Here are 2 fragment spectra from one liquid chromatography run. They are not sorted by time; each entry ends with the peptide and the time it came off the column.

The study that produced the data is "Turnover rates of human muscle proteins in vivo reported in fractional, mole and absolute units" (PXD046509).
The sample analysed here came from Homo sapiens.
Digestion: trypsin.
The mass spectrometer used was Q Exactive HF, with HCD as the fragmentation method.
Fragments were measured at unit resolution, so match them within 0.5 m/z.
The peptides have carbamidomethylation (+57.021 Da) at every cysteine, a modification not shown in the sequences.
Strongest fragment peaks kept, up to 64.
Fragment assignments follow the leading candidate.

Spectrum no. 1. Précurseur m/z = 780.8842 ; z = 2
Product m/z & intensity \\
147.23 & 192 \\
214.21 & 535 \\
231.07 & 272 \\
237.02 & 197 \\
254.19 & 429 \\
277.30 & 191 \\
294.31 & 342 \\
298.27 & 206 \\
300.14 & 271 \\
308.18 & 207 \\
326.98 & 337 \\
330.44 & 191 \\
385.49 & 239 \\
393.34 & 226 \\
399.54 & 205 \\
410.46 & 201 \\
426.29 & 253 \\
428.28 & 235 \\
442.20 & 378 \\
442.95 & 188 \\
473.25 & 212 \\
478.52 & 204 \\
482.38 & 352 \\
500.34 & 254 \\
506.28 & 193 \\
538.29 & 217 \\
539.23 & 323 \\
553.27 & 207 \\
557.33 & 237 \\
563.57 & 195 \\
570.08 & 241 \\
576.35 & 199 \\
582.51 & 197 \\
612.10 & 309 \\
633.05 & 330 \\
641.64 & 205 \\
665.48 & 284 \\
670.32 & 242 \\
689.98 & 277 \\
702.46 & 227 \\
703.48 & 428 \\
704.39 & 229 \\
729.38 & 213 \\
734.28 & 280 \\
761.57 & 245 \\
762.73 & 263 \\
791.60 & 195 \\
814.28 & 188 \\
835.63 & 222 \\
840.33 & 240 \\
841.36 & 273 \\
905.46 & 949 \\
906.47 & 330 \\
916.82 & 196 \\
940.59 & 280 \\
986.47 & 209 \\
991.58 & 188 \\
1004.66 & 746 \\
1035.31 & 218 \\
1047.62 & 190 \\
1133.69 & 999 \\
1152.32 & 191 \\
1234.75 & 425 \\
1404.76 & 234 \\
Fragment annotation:
y1 +K	147.23
y2 +F	294.31
y3 +V	393.34
y5 +M(ox)Y	703.48
y7 +DS	905.46
y8 +V	1004.66
y9 +E	1133.69
y10 +T	1234.75
y12 +GL	1404.76
b2 +(carb)-LG	214.21
b4 +LT	428.28
b5 +E	557.33
y2-NH3	277.30
y4-H2O	538.29
b4-H2O	410.46
y5 isotope	704.39
y7 isotope	906.47
First choice: (carb)-LGLTEVDSM(ox)YVFK [0.85] or another sequence or form [0.15]
tR = 70.1 min

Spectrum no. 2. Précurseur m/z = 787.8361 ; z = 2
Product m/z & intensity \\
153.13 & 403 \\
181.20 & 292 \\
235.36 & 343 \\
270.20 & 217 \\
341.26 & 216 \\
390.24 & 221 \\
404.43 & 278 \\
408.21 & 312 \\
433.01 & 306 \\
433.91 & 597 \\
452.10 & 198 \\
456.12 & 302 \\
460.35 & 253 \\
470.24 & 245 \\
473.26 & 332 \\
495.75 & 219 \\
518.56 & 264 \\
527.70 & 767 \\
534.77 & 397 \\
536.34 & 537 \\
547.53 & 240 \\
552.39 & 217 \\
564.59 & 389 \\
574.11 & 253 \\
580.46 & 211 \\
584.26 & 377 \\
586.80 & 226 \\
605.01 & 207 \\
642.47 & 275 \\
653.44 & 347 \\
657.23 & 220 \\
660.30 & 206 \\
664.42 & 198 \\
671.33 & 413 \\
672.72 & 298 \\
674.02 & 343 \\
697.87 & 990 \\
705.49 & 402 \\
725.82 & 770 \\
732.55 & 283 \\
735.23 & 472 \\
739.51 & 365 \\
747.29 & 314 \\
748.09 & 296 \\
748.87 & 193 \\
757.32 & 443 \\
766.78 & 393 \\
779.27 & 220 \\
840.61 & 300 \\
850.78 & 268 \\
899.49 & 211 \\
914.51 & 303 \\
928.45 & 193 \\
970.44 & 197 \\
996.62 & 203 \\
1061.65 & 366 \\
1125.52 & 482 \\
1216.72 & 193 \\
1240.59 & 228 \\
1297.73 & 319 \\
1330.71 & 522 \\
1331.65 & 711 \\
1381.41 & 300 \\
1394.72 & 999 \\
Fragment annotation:
y3 +M(ox)NK	408.21
y5 +GA	536.34
y6 +Q	664.42
y7 +A	735.23
y11	1125.52
y12 +D	1240.59
y13 +G	1297.73
y14 +P	1394.72
y14++	697.87
b1 +(carb)-H	181.20
y3-H2O	390.24
a1	153.13
First choice: (carb)-HPGDFGADAQGAM(ox)NK [0.90]
tR = 33.4 min